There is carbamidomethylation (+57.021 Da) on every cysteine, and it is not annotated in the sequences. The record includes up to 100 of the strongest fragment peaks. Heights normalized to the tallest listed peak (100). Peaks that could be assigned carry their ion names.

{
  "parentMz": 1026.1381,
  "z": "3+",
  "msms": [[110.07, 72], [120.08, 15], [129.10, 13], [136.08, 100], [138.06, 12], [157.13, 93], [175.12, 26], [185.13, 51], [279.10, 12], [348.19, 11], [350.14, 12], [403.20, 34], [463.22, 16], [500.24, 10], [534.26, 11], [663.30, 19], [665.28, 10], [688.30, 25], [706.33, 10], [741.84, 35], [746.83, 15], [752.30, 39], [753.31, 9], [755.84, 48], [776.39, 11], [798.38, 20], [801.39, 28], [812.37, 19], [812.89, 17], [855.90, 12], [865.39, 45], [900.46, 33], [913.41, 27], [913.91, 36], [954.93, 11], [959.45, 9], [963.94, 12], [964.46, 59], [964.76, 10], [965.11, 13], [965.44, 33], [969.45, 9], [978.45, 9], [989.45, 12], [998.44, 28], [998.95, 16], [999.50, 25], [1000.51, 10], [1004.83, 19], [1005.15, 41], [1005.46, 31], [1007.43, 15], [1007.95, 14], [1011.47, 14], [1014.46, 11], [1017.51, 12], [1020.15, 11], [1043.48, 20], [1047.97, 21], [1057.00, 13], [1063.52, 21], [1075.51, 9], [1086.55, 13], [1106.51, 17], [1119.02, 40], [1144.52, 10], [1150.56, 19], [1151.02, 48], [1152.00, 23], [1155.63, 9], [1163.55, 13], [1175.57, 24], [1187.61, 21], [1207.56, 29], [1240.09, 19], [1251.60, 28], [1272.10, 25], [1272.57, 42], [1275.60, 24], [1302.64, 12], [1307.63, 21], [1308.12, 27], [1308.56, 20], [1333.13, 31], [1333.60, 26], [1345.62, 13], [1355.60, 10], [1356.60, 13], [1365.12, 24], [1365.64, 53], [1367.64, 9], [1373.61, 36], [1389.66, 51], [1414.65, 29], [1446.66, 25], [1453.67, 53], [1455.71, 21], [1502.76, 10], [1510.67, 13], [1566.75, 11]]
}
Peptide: no peptide assigned

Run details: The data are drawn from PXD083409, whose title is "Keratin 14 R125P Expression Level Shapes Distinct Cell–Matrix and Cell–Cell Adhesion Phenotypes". The sample was obtained from Homo sapiens. Sample conditions: material: integrin adhesion complexes from keratinocytes; time: 72 h culture; extract: DTBP-crosslinked integrin adhesion complex isolation, in-gel trypsin digestion. The sample was digested using trypsin. The measurements were made on Q Exactive HF.